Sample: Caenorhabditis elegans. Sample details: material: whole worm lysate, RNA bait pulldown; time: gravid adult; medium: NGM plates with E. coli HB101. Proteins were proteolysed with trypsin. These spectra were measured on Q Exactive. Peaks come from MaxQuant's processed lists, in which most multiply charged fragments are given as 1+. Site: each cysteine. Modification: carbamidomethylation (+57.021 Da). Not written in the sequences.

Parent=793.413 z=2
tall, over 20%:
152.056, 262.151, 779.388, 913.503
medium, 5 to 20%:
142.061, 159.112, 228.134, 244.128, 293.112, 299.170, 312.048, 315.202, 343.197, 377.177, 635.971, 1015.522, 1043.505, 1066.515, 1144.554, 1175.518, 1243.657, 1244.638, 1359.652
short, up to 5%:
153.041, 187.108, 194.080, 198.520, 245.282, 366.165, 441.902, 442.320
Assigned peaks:
159.112  a2
187.108  b2
244.128  b3
262.151  y2
315.202  a4
343.197  b4
377.177  y3
779.388  y7
1015.522  y9
1144.554  y10
Proposed peptide: SVGVVEHVTSLTN[Deamidated]SR
Confidence: confident
Matched intensity: 42%; Bonds covered: 8 of 14; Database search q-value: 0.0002; Protein: Acetyl-CoA carboxylase (pod-2, H2L0M0); Protein's organism: Caenorhabditis elegans; Observed mass: 1584.811 Da; Residues the ladder does not order: S1-V2, H7-V8, T9-T12, S14-R15